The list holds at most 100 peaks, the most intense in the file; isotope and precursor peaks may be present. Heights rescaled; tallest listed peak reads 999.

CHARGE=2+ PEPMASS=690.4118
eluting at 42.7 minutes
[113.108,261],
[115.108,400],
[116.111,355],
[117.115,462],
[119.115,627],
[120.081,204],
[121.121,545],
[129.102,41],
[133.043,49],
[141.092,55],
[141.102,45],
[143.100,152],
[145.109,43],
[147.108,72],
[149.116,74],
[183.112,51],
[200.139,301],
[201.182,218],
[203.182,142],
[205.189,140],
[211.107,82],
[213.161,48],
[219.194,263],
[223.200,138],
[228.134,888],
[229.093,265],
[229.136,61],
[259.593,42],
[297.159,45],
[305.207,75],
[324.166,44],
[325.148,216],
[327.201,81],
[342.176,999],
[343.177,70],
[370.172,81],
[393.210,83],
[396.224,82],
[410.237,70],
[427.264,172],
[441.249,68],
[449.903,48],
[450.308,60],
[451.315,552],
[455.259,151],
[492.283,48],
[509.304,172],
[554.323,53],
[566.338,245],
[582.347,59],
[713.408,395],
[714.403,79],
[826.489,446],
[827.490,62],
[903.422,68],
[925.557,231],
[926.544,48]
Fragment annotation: 451.315: y1, 566.338: y2, 713.408: y3, 826.489: y4, 925.557: y5, 228.134: b2, 342.176: b3, 455.259: b4, 554.323: b5, 211.107: b2-NH3, 324.166: b3-H2O, 325.148: b3-NH3, 200.139: a2, 427.264: a4, 229.093: int. NN, 327.201: int. NLV, 113.108: tag reporter, 115.108: tag reporter, 116.111: tag reporter, 117.115: tag reporter, 119.115: tag reporter, 121.121: tag reporter, 229.136: b2 M+1, 343.177: b3 M+1, 827.490: y4 M+1
Shortlist:
#1 LNNLVLFDK[iTRAQ8plex] - 99%
Mods: an iTRAQ 8-plex tag on K9; Theoretical neutral mass: 1378.8127 Da; Intensity explained: 74%; Bond coverage: 7 of 8; Order not fixed by the main ion series: L1-N2

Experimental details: The protein sample was treated with trypsin for digestion. The experiment used Q Exactive as its mass spectrometer.